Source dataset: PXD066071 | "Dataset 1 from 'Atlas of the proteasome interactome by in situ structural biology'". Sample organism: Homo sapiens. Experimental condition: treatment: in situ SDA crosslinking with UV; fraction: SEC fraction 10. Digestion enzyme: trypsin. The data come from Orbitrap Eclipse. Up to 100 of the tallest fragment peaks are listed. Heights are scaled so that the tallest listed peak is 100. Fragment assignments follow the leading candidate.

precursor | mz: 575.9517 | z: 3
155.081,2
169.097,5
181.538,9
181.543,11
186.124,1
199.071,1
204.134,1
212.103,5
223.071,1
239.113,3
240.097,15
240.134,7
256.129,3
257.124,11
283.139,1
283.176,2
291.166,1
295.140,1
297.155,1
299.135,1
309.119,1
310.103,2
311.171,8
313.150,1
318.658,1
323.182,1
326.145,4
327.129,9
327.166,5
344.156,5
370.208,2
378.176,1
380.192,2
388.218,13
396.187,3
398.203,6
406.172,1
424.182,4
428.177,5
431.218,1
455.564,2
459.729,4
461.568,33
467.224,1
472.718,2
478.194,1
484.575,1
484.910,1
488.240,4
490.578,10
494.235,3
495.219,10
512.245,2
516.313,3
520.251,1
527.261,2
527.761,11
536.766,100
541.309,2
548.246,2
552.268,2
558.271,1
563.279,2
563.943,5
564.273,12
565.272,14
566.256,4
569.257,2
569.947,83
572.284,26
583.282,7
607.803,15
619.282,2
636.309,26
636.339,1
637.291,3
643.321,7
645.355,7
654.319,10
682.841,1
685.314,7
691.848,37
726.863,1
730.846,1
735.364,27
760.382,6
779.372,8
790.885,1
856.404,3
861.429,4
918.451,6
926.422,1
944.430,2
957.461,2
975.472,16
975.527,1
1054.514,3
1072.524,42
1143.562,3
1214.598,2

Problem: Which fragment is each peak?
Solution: y11++ (536.766); precursor-H2O+++ (569.947); y11 (1072.524); y15++ (691.848); y15+++ (461.568); y16++ (735.364); b7-H2O (636.309); y12++ (572.284); y10 (975.472); b2-NH3 (240.097); y13++ (607.803); b6-H2O (565.272); y4 (388.218); b2 (257.124); y11-H2O++ (527.761); y16+++ (490.578); b7 (654.319); b5-NH3 (495.219); b3-NH3 (327.129); int(PAAA) (311.171); y14++ (643.321); b6 (583.282); int(PAA) (240.134); y6 (645.355); y7 (760.382); y9 (918.451); int(PGG) (212.103); int(SPAA) (327.166); b3 (344.156); int(PA) (169.097); int(PGGTD) (428.177); b3-H2O (326.145); b6-NH3 (566.256); b4-NH3 (424.182); y9++ (459.729); y8 (861.429); y10++ (488.240); y12 (1143.562); b5-H2O (494.235); b2-H2O (239.113); y5 (516.313); int(SPA) (256.129); b7-NH3 (637.291); y11-H2O (1054.514); y4-H2O (370.208); int(PG) (155.081); y10-H2O (957.461); y12-H2O++ (563.279); b5 (512.245); y13 (1214.598); int(AAPG) (297.155); y8++ (431.218); y17-NH3++ (790.885); int(APGG) (283.139); y6++ (323.182); int(QSP) (313.150); y3 (291.166); y2-H2O (186.124); y2 (204.134); int(QSP-H2O) (295.140); y15-H2O++ (682.841)

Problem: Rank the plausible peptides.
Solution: QQSPAAAPGGTDEKPSGK, probability 0.99